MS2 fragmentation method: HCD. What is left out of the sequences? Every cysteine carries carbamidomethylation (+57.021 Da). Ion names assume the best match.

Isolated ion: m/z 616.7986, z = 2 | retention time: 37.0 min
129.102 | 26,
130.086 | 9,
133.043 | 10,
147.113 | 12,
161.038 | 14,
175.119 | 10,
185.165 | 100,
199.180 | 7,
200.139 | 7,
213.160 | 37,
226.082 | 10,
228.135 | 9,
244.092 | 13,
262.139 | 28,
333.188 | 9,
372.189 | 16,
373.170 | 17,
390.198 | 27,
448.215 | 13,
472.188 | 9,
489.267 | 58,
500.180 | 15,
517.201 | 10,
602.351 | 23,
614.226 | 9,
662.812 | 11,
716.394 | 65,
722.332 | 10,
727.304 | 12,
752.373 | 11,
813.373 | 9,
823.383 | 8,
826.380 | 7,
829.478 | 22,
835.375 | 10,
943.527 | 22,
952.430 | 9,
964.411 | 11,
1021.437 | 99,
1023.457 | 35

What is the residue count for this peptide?
10 residues long.

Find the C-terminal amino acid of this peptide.
That is lysine (K).

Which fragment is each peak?
129.10 -> y1-H2O, 130.09 -> y1-NH3, 133.04 -> a1, 147.11 -> y1, 185.17 -> int IV-CO, 200.14 -> int NL-CO, 213.16 -> int IV, 226.08 -> int EN-H2O, 228.14 -> int NL, 244.09 -> int EN, 262.14 -> y2, 372.19 -> y3-H2O, 373.17 -> y3-NH3, 390.20 -> y3, 489.27 -> y4, 500.18 -> b4-NH3, 602.35 -> y5, 614.23 -> b5-NH3, 716.39 -> y6, 727.30 -> b6-NH3, 826.38 -> b7-NH3, 829.48 -> y7, 943.53 -> y8

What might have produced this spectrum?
{"CENLNIVQDK": 0.99}

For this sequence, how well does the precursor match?
Compared with the calculated m/z (616.8006), the error amounts to -3.3 ppm.